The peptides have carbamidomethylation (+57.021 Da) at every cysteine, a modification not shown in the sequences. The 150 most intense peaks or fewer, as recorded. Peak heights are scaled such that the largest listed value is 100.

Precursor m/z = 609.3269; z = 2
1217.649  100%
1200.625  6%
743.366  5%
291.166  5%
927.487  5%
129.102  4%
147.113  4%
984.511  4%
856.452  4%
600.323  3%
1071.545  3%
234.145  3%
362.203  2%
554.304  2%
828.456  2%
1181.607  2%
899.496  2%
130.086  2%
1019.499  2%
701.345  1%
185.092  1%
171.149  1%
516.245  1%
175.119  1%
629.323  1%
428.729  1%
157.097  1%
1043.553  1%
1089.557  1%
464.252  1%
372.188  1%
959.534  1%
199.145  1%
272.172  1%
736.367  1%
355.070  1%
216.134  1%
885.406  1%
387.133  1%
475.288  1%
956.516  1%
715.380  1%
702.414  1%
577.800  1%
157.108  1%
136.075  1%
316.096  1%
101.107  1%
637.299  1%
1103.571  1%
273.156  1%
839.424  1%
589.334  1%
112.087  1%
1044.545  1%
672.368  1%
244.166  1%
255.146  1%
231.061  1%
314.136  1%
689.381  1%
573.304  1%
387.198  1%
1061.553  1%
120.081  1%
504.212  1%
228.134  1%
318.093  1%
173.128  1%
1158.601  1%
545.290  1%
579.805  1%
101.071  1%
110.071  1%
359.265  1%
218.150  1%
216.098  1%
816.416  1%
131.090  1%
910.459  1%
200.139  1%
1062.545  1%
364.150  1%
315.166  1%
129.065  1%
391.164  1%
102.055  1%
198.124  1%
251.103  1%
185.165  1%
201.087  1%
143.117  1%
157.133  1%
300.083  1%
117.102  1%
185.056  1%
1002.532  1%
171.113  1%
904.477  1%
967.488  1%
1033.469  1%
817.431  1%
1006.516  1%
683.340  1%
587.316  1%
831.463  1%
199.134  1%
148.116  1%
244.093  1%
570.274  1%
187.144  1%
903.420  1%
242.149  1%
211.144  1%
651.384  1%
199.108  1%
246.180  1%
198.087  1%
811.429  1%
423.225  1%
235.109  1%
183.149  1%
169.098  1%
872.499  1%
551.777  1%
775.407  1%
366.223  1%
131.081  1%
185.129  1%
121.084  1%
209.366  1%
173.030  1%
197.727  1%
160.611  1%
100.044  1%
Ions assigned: 147.11 y1+ +K; 234.15 y2+ +S; 291.17 y3+ +G; 362.20 y4+ +A; 475.29 y5+ +L; 589.33 y6+ +N; 702.41 y7+ +L; 831.46 y8+ +E; 1061.55 y10+ +TE; 387.20 b3+ +RTE; 516.25 b4+ +E; 629.32 b5+ +L; 315.17 b5++; 743.37 b6+ +N; 372.19 b6++; 856.45 b7+ +L; 428.73 b7++; 927.49 b8+ +A; 464.25 b8++; 984.51 b9+ +G; 1071.55 b10+ +S; 129.10 y1-H2O+; 130.09 y1-NH3+; 216.13 y2-H2O+; 273.16 y3-H2O+; 839.42 b7-NH3+; 910.46 b8-NH3+; 967.49 b9-NH3+; 828.46 a7+; 899.50 a8+; 956.52 a9+; 1043.55 a10+; 600.32 prec-H2O++; 1217.65 prec+; 198.09 internal AGS-H2O; 216.10 internal AGS; 242.15 internal LAG; 101.11 immonium K; 102.06 immonium E; 112.09 immonium R-NH3; 131.09 y1-NH3+ 13C; 148.12 y1+ 13C
Possible identities:
1) RTEELNLAGSK [very strong]
Molecular formula: C50H88N16O19
Calculated mass: 1216.6412 Da
Precursor error: -1.6 ppm
Matched intensity: 81%
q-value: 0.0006
Precursor neutral mass: 1216.639 Da
Order taken from the database: T2-E3

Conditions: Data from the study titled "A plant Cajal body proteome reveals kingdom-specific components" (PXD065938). Sample source (organism): Nicotiana benthamiana. Sample details: material: leaf nuclear fractions and isolated Cajal bodies; extract: fluorescence-activated sorted nuclei and particles, crosslink reversed; method: label-free, Orbitrap Exploris 480, top20 HCD; pooled peak list. Proteolytic enzyme: trypsin. These are deconvoluted peaks, so an ion of higher charge, the precursor included, can appear at its 1+ m/z.